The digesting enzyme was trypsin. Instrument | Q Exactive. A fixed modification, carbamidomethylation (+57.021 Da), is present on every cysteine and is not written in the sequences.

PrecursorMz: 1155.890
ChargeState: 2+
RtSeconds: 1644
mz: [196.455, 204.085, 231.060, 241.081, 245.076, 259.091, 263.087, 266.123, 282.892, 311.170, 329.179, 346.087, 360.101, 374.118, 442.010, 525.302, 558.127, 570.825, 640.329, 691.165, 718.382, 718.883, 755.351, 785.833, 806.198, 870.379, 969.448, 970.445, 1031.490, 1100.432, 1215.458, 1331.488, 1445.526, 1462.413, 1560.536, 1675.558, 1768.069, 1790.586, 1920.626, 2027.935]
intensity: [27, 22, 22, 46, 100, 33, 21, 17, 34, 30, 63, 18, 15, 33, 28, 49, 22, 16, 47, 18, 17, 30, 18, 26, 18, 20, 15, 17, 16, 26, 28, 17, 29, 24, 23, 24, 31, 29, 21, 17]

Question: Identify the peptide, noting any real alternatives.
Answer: KAEPVDDDDDDDDDDDEEED
Confidence: 0.99

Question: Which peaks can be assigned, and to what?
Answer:
231.060 → int(DD)
241.081 → int(EE-H2O)
245.076 → y2-H2O
259.091 → int(EE)
263.087 → y2
311.170 → b3-H2O
329.179 → b3
346.087 → int(DDD)
360.101 → int(DDE)
374.118 → y3-H2O
525.302 → b5
640.329 → b6
755.351 → b7
870.379 → b8
1100.432 → b10
1215.458 → b11
1445.526 → b13
1560.536 → b14
1675.558 → b15
1790.586 → b16

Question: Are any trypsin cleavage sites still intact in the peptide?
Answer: Uncut after K1; total 1.